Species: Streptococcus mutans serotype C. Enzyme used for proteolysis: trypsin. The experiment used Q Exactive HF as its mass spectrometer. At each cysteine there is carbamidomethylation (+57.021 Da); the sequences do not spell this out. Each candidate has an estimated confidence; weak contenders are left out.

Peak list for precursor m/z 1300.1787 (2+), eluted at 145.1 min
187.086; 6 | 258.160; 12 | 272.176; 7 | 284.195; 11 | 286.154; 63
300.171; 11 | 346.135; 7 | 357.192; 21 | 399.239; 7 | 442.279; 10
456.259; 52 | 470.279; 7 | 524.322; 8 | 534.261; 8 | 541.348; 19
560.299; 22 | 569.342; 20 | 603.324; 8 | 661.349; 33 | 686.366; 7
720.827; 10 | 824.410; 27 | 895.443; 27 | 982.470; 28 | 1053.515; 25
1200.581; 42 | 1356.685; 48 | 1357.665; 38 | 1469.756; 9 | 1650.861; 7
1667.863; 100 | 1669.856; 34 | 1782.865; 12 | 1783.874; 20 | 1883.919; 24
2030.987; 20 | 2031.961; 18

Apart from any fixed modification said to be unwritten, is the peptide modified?
No, none.

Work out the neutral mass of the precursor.
Mass (neutral) 2598.343 Da, computed as (m/z − 1.00728) × 2.

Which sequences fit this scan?
VWLGIFTDPTLGVFASAYTGQVEK
Match confidence: 99%
Close rivals: -

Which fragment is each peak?
1667.86: y16; 286.15: b2; 456.26: b4; 1356.69: y13; 1200.58: y11; 661.35: y6; 982.47: y9; 895.44: y8; 824.41: y7; 1053.52: y10; 1883.92: y18; 560.30: y5; 357.19: WLG internal; 569.34: b5; 2030.99: y19; 1783.87: y17 M+1; 541.35: a5; 258.16: a2; 1782.87: y17; 284.20: LGI internal; 300.17: WL internal; 1469.76: y14; 1650.86: y16-NH3; 399.24: b3; 272.18: WL-CO internal

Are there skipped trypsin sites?
None present.

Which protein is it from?
Major cell-surface adhesin PAc (pac, P11657), residues 642 to 665; number of other genes with the same peptide: 16.

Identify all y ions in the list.
y5, y6, y7, y8, y9, y10, y11, y13, y14, y16, y17, y18 and y19.

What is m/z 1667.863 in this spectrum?
m/z 1667.863 is labelled y16, which refers to the last 16 residues (PTLGVFASAYTGQVEK), charge 1+.